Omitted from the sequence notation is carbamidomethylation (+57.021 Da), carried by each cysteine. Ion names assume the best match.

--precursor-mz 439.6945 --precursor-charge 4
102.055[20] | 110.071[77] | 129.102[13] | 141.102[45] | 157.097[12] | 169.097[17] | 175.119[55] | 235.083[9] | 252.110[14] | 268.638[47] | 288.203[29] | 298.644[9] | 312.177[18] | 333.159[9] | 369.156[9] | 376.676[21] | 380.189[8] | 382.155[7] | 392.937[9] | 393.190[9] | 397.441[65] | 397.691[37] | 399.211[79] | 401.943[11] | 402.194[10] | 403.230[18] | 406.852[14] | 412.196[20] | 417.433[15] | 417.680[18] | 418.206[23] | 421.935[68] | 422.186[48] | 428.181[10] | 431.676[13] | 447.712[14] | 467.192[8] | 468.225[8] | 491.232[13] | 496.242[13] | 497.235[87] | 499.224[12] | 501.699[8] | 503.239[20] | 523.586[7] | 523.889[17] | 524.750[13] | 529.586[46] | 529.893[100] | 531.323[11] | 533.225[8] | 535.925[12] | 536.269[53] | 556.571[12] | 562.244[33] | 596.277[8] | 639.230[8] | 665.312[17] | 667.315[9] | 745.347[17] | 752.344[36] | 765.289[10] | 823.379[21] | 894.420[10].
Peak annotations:
529.893 → y14^3
399.211 → y3
110.071 → immonium H
421.935 → y15^4
175.119 → y1
536.269 → y4
422.186 → y15^4 iso1
268.638 → y4^2
141.102 → a2
752.344 → y6
562.244 → y15^3
418.206 → b9-98^2
823.379 → y7
376.676 → y6^2
102.055 → immonium E
412.196 → y7^2
312.177 → y2
169.097 → b2
745.347 → y14-98^2
665.312 → y5
447.712 → y8^2
524.750 → y10^2
496.242 → y9^2
431.676 → b8^2
894.420 → y8
765.289 → b7
667.315 → b7-98
333.159 → y5^2
467.192 → b9^2
Sequences that fit:
* APS(+79.97)ERSGPAASEHSHR - tentative, 60%
* APSERS(+79.97)GPAASEHSHR - doubtful, 35%
Same sequence; the site is what is uncertain.
Organism: Homo sapiens; Measured neutral mass: 1754.749 Da

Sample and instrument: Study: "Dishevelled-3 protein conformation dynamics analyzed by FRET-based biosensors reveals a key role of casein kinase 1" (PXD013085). Taxonomy: Homo sapiens. Experimental condition: strain: HEK293; material: immunoprecipitated FLAG-DVL3 gel band from cells; genotype: FLAG-DVL3 overexpression; extract: TiO2 phosphopeptide enrichment; method: nanoLC-MS/MS DDA HCD, 65 min gradient. Digestion protease: trypsin. Fragmentation was carried out by HCD.